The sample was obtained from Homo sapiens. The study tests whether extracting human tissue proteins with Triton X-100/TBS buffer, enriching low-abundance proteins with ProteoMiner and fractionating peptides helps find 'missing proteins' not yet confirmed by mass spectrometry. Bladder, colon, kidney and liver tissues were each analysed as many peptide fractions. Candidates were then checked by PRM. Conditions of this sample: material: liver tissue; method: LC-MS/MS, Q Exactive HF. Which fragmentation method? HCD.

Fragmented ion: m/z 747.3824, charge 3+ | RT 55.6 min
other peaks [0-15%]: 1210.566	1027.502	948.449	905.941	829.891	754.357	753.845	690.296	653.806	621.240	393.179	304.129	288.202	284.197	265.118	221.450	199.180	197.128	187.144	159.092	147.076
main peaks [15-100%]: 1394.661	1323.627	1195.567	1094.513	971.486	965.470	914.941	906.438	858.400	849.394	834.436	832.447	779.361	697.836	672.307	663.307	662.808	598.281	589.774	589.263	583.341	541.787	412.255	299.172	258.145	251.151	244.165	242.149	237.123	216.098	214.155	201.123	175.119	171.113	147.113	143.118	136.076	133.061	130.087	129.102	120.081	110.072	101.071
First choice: GLQIIGTYAQTEMGHGTHLRG [confident]
Modified residues: none
Calculated monoisotopic mass: 2239.1168 Da
Precursor mass error: +3.8 ppm
Matched intensity: 64%
Bonds covered: 14 of 20
Protein match: Peroxisomal acyl-coenzyme A oxidase 1 (ACOX1, Q15067)
Taxon: Homo sapiens
Measured neutral mass: 2239.125 Da
Residues the ladder does not order: G1-L2, G14-G16, T17-H18, L19-G21
Peak identities:
ion	m/z
imm Q	101.071
imm H	110.072
imm Y	136.076
a2	143.118
b2	171.113
LQ-CO internal	214.155
TY-CO internal	237.123
LQ internal	242.149
HL internal	251.151
TY internal	265.118
IIG internal	284.197
b3	299.172
GTYA internal	393.179
b4	412.255
y5	583.341
y11-NH3^2	589.774
y11^2	598.281
y12-NH3^2	653.806
y13^2	697.836
y14^2	779.361
y15^2	829.891
y8	834.436
y16-H2O^2	849.394
y16^2	858.400
y17-H2O^2	905.941
y17-NH3^2	906.438
y17^2	914.941
b18^2	948.449
y9	965.470
y18^2	971.486
y10	1094.513
y11	1195.567
y12	1323.627
y13	1394.661